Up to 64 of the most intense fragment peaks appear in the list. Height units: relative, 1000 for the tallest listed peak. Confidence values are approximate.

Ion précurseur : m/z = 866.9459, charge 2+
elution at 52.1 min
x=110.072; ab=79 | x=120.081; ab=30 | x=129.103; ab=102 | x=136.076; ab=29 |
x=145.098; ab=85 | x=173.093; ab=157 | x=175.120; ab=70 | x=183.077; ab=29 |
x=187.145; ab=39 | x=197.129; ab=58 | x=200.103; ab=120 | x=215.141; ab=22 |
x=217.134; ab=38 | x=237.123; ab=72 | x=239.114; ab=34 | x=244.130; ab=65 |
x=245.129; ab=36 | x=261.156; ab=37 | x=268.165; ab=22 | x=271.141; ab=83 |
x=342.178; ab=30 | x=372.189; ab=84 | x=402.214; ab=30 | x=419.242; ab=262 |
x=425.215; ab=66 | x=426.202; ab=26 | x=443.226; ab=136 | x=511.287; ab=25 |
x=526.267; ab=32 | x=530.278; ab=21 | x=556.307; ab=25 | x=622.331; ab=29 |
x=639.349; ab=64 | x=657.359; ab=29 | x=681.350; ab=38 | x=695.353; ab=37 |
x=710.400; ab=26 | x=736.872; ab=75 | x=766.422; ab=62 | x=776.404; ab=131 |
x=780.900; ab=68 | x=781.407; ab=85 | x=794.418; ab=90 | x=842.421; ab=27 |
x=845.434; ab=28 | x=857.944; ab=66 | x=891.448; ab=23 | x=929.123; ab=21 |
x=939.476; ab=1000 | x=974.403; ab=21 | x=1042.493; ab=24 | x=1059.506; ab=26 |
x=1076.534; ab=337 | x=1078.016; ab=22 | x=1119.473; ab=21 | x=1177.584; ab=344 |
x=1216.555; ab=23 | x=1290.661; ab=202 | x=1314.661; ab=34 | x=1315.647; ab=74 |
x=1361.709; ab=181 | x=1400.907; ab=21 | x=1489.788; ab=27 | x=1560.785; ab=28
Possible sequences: {"TAAQALTHPFFEPFR": "99%"}
Molecular formula: C82H117N21O21
Bond coverage: 11 of 14
Protein's organism: Homo sapiens
Ion assignments:
939.476 y7
1177.584 y9
1076.534 y8
419.242 y3
1290.661 y10
1361.709 y11
173.093 b2
443.226 b5
776.404 b8-H2O
200.103 int(AQ)
794.418 b8
145.098 a2
781.407 y13^2 13C
372.189 b4
271.141 int(AAQ)
110.072 Imm-H
736.872 y12-NH3^2
175.120 y1
780.900 y13^2
425.215 b5-H2O
857.944 prec-H2O^2
244.130 b3
639.349 b7-H2O
766.422 a8
197.129 int(LT-H2O)
187.145 int(LT-CO)
681.350 y11^2
217.134 int(PF-CO)
695.353 y5
245.129 int(PF)
1314.661 b12
239.114 int(TH)
120.081 Imm-F
402.214 y3-NH3
342.178 int(AAQA)
657.359 b7
842.421 y6
1059.506 y8-NH3
426.202 b5-NH3
556.307 b6
215.141 int(LT)
530.278 y4-H2O

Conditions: The sample was obtained from Homo sapiens. The technique used to fragment the peptides was HCD.